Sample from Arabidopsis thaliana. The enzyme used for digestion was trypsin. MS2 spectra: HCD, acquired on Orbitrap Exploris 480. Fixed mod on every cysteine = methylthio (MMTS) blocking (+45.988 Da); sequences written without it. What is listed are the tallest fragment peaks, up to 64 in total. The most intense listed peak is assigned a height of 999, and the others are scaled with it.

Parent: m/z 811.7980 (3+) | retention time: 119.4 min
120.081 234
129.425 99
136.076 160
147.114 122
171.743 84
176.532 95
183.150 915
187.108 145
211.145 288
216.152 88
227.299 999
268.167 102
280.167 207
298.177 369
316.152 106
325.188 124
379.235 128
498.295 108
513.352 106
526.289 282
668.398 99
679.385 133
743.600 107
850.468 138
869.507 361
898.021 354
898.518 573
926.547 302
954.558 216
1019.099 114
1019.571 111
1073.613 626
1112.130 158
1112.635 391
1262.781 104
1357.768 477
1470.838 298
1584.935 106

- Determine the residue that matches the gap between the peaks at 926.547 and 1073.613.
  Spacing 147.066 -> phenylalanine (F), residue mass 147.068.

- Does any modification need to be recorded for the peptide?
  Nope.

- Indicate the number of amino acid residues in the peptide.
  It has 23 residues.

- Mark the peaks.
  m/z 147.114: y1 +K
m/z 513.352: y4 +RPL
m/z 926.547: y8
m/z 1073.613: y9 +F
m/z 1357.768: y12 +GNI
m/z 679.385: y12^2
m/z 1470.838: y13 +L
m/z 869.507: y16^2 +PGI
m/z 898.021: y17^2 +G
m/z 954.558: y18^2 +L
m/z 1112.130: y21^2 +SVE
m/z 211.145: b2 +PL
m/z 298.177: b3 +S
m/z 526.289: b5 +VE
m/z 850.468: b9
m/z 280.167: b3-18
m/z 379.235: b4-18
m/z 183.150: a2
m/z 498.295: a5
m/z 187.108: internal SV
m/z 268.167: internal LGP
m/z 316.152: internal SVE
m/z 325.188: internal LGPG
m/z 120.081: imm. F
m/z 898.518: y17^2+i
m/z 1112.635: y21^2+i

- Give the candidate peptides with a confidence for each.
  PLSVELGPGILGNIFDGIQRPLK
Confidence: 99%